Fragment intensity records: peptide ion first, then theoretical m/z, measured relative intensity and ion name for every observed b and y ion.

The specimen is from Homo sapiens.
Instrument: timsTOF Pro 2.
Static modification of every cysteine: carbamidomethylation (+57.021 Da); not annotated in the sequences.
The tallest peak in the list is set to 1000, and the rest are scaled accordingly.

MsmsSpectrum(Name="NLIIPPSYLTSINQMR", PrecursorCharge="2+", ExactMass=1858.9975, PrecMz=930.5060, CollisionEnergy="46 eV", ms2={
    341.218: (406, "b3"),
    454.302: (412, "b4"),
    548.261: (255, "y4"),
    551.355: (1000, "b5"),
    661.345: (418, "y5"),
    748.377: (339, "y6"),
    849.425: (121, "y7"),
    898.503: (406, "b8"),
    962.509: (509, "y8"),
    1212.604: (260, "y10"),
    1309.657: (127, "y11"),
    1406.710: (558, "y12")
})

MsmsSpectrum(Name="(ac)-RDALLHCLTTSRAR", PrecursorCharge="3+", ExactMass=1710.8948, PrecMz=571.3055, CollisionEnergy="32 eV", ms2={
    489.289: (282, "y4"),
    607.825: (474, "y10²⁺"),
    664.367: (282, "y11²⁺"),
    699.885: (601, "y12²⁺"),
    748.410: (394, "b6"),
    757.399: (1000, "y13²⁺"),
    1214.642: (225, "y10"),
    1223.620: (225, "b10")
})

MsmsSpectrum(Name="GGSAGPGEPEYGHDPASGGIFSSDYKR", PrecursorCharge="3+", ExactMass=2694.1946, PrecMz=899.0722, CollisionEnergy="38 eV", ms2={
    451.722: (796, "y7²⁺"),
    466.277: (684, "y3"),
    608.801: (653, "y11²⁺"),
    613.258: (418, "b8"),
    692.846: (643, "y13²⁺"),
    897.390: (877, "b20²⁺"),
    970.924: (857, "b21²⁺"),
    1002.416: (551, "b11"),
    1041.979: (1000, "y19²⁺"),
    1106.501: (551, "y20²⁺"),
    1129.564: (194, "y10"),
    1183.538: (633, "y22²⁺"),
    1212.049: (827, "y23²⁺"),
    1216.596: (194, "y11")
})

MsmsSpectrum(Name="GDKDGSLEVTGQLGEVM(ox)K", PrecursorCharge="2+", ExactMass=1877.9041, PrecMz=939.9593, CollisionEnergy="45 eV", ms2={
    393.217: (517, "y3"),
    416.178: (524, "b4"),
    473.199: (918, "b5"),
    522.259: (213, "y4"),
    560.231: (164, "b6"),
    579.281: (541, "y5"),
    673.315: (459, "b7"),
    802.358: (402, "b8"),
    820.423: (74, "y7"),
    877.445: (320, "y8"),
    901.426: (82, "b9"),
    978.492: (1000, "y9"),
    1002.474: (295, "b10"),
    1187.554: (377, "b12"),
    1206.604: (312, "y11"),
    1486.702: (246, "b15"),
    1585.770: (418, "b16")
})

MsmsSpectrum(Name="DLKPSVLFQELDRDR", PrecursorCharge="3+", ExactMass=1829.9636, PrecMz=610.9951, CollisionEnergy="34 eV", ms2={
    357.213: (248, "b3"),
    596.309: (197, "y9²⁺"),
    640.366: (133, "b6"),
    689.360: (248, "y11²⁺"),
    737.886: (1000, "y12²⁺"),
    771.420: (131, "b13²⁺"),
    801.934: (357, "y13²⁺"),
    803.401: (163, "y6")
})

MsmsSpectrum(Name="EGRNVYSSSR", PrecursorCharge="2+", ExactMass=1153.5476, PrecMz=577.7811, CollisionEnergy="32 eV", ms2={
    436.215: (671, "y4"),
    556.284: (1000, "b5"),
    599.278: (842, "y5"),
    698.347: (684, "y6"),
    812.390: (631, "y7")
})

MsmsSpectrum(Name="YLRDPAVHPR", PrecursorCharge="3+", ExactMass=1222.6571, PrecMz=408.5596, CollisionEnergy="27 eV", ms2={
    205.119: (519, "y3²⁺"),
    272.172: (487, "y2"),
    274.645: (351, "b4²⁺"),
    338.698: (408, "y6²⁺"),
    358.690: (456, "b6²⁺"),
    409.231: (529, "y3"),
    433.256: (398, "b3"),
    474.262: (288, "y8²⁺"),
    508.299: (848, "y4"),
    530.804: (602, "y9²⁺"),
    548.283: (1000, "b4"),
    579.336: (387, "y5"),
    645.336: (204, "b5"),
    676.389: (345, "y6"),
    716.373: (519, "b6"),
    791.416: (209, "y7"),
    815.441: (571, "b7")
})

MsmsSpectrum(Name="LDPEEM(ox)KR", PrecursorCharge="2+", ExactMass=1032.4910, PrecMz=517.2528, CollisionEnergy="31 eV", ms2={
    229.118: (265, "b2"),
    450.249: (218, "y3"),
    579.292: (262, "y4"),
    708.334: (584, "y5"),
    805.387: (1000, "y6"),
    920.414: (507, "y7")
})

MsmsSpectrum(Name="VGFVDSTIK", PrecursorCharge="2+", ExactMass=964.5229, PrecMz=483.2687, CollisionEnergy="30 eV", ms2={
    448.277: (500, "y4"),
    563.304: (388, "y5"),
    662.372: (441, "y6"),
    809.440: (653, "y7"),
    819.425: (400, "b8"),
    866.462: (1000, "y8")
})

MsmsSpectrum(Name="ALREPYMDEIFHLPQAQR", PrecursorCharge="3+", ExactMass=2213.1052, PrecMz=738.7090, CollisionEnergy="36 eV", ms2={
    425.238: (418, "y7²⁺"),
    498.772: (351, "y8²⁺"),
    599.326: (1000, "y5"),
    609.795: (188, "b10²⁺"),
    619.836: (338, "y10²⁺"),
    677.349: (345, "y11²⁺"),
    712.410: (108, "y6"),
    730.388: (148, "b6"),
    742.869: (172, "y12²⁺"),
    751.858: (382, "b12²⁺"),
    808.401: (471, "b13²⁺"),
    849.469: (55, "y7"),
    956.475: (228, "b16²⁺"),
    996.537: (188, "y8"),
    1105.498: (138, "b9"),
    1218.582: (68, "b10"),
    1365.651: (135, "b11")
})

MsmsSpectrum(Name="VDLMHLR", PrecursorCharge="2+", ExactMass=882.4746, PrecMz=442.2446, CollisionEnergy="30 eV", ms2={
    288.203: (646, "y2"),
    425.262: (701, "y3"),
    556.302: (918, "y4"),
    596.286: (238, "b5"),
    669.386: (973, "y5"),
    784.413: (1000, "y6")
})

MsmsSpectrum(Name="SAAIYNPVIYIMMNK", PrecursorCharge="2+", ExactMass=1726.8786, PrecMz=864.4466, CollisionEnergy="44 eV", ms2={
    230.114: (804, "b3"),
    343.198: (446, "b4"),
    392.196: (723, "y3"),
    506.261: (372, "b5"),
    523.237: (615, "y4"),
    620.304: (905, "b6"),
    636.321: (385, "y5"),
    799.384: (365, "y6"),
    816.425: (176, "b8"),
    912.468: (608, "y7"),
    929.509: (527, "b9"),
    1011.537: (155, "y8"),
    1092.572: (155, "b10"),
    1108.589: (595, "y9"),
    1205.656: (331, "b11"),
    1222.632: (1000, "y10"),
    1385.696: (318, "y11"),
    1498.780: (372, "y12")
})

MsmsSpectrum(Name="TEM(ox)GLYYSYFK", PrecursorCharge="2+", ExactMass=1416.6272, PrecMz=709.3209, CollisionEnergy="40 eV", ms2={
    231.098: (204, "b2"),
    378.133: (102, "b3"),
    544.277: (551, "y4"),
    548.238: (592, "b5"),
    707.340: (755, "y5"),
    870.403: (929, "y6"),
    961.397: (367, "b8"),
    983.487: (898, "y7"),
    1040.509: (1000, "y8"),
    1187.544: (459, "y9")
})